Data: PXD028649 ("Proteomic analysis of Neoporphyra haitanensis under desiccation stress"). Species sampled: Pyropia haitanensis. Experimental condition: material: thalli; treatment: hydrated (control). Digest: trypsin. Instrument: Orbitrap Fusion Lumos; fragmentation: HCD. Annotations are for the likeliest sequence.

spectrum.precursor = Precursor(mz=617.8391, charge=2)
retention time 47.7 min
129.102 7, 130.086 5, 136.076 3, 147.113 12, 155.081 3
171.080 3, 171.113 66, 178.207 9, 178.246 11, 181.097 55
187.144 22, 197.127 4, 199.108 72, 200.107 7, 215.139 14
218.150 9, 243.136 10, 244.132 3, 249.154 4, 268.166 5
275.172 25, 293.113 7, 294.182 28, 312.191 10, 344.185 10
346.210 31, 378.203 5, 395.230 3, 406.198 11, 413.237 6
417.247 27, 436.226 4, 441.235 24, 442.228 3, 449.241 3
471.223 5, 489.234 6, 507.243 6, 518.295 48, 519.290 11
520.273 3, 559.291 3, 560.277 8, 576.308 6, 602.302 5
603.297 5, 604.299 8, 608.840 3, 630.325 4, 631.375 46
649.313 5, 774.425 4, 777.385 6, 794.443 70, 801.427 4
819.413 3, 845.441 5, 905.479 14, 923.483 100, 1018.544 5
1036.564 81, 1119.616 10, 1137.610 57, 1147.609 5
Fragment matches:
147.11 → y1
218.15 → y2
275.17 → y3
346.21 → y4
417.25 → y5
518.30 → y6
631.38 → y7
794.44 → y8
923.48 → y9
1036.56 → y10
1137.61 → y11
199.11 → b2
312.19 → b3
441.24 → b4
604.30 → b5
129.10 → y1-H2O
130.09 → y1-NH3
905.48 → y9-H2O
1018.54 → y10-H2O
1119.62 → y11-H2O
181.10 → b2-H2O
294.18 → b3-H2O
171.11 → a2
413.24 → a4
608.84 → prec-H2O++
187.14 → int TI-CO
197.13 → int TI-H2O
215.14 → int TI
243.14 → int IE
293.11 → int EY
378.20 → int YLT
406.20 → int IEY
449.24 → int YLTA
507.24 → int TIEY
136.08 → imm(Y)
Peptide call: PTIEYLTAAGAK
Match probability: 0.99
Calculated mass: 1233.6605 Da
Error: +2.5 ppm
Backbone bonds with an ion: 11 of 11
Termini: one end was not made by the enzyme